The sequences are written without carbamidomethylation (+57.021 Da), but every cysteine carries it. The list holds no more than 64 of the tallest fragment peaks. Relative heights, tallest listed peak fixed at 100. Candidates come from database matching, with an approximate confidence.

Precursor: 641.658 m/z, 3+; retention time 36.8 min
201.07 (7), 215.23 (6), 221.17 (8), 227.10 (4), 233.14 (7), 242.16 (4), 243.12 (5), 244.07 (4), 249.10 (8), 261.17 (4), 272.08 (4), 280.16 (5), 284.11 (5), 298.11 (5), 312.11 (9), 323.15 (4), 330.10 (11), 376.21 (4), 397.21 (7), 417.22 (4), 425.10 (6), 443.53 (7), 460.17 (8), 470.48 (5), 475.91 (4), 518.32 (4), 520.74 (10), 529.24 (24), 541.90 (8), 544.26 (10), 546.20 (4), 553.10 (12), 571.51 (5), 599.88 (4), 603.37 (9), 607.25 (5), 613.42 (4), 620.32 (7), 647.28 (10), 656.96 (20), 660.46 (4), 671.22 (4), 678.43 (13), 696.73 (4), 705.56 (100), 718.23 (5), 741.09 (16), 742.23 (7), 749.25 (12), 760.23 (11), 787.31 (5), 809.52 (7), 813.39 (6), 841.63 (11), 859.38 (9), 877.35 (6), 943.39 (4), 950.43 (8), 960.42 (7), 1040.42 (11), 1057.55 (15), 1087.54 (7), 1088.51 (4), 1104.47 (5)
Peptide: EAEIAPPQHYQIEIER
How sure: 99%
PTMs: none
Elemental formula: C85H131N23O28
Share of listed intensity explained: 41%
Source protein: Putative gamma-glutamylcyclotransferase YkqA (ykqA, P39759)
Location: 238-253
Organism: Bacillus subtilis
Residues the ladder does not order: E1-A2, P7-Q8, Q11-I12, I14-R16
Peaks accounted for:
201.07 7 b2
215.23 6 ?
221.17 8 ?
227.10 4 ?
233.14 7 ?
242.16 4 ?
243.12 5 ?
244.07 4 ?
249.10 8 ?
261.17 4 ?
272.08 4 ?
280.16 5 ?
284.11 5 ?
298.11 5 ?
312.11 9 b3-H2O
323.15 4 ?
330.10 11 b3
376.21 4 ?
397.21 7 ?
417.22 4 y3
425.10 6 ?
443.53 7 ?
460.17 8 ?
470.48 5 ?
475.91 4 ?
518.32 4 ?
520.74 10 ?
529.24 24 y4-NH3
541.90 8 ?
544.26 10 y8(2+)
546.20 4 y4
553.10 12 ?
571.51 5 ?
599.88 4 ?
603.37 9 ?
607.25 5 ?
613.42 4 ?
620.32 7 ?
647.28 10 ?
656.96 20 y10(2+)
660.46 4 ?
671.22 4 ?
678.43 13 ?
696.73 4 ?
705.56 100 y11(2+)
718.23 5 ?
741.09 16 y12(2+)
742.23 7 ?
749.25 12 ?
760.23 11 ?
787.31 5 y6
809.52 7 ?
813.39 6 ?
841.63 11 ?
859.38 9 ?
877.35 6 ?
943.39 4 ?
950.43 8 y7
960.42 7 ?
1040.42 11 ?
1057.55 15 ?
1087.54 7 y8
1088.51 4 y8 M+1
1104.47 5 ?

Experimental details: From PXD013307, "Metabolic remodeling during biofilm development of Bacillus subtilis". The sample was sourced from Bacillus subtilis subsp. subtilis NCIB 3610 = ATCC 6051 = DSM 10. Recorded for this sample: strain: NCIB 3610; material: pellicle biofilm cells; time: 32 h. Proteolysis: trypsin. Tandem mass spectra were obtained by HCD. Fragment m/z values are accurate only to about 0.5.